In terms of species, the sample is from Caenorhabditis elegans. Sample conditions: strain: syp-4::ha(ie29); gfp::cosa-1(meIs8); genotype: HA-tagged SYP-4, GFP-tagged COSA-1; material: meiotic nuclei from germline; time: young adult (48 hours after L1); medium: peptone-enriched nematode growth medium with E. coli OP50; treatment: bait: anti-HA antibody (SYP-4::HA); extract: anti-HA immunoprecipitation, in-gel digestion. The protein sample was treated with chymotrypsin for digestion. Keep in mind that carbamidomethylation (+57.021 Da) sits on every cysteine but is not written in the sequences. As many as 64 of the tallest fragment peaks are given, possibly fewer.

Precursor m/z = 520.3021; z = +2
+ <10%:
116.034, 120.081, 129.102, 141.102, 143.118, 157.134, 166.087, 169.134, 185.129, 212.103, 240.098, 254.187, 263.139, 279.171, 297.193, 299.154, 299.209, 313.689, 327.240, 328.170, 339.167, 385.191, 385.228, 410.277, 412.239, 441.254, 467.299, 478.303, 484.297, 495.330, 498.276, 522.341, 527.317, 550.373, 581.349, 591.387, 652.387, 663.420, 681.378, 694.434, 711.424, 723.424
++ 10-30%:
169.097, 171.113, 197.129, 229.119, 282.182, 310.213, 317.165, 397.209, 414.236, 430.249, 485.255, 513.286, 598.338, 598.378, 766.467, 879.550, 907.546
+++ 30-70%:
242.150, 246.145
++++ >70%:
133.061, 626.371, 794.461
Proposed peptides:
#1 KGMPVLPALN | confident, 99%
Modified residues: none
Matched intensity: 74%
Backbone bonds with an ion: 6 of 9
Annotation:
ion	m/z
b6	626.371
y1	133.061
b8	794.461
y2	246.145
b2-NH3	169.097
internal LPA	282.182
y4	414.236
b5	513.286
b9	907.546
a8	766.467
internal PVL	310.213
y4-NH3	397.209
b3	317.165
internal PV	197.129
y2-NH3	229.119
a6	598.378
a9	879.550
internal AL-CO	157.134
internal AL	185.129
internal PVLPA	478.303
b7	723.424
internal PV-CO	169.134
b3-H2O	299.154
b6 2+	313.689
internal PVLPAL	591.387
internal GMPV	385.191
internal MPV	328.170
internal MPVL	441.254
y1-NH3	116.034
y5	527.317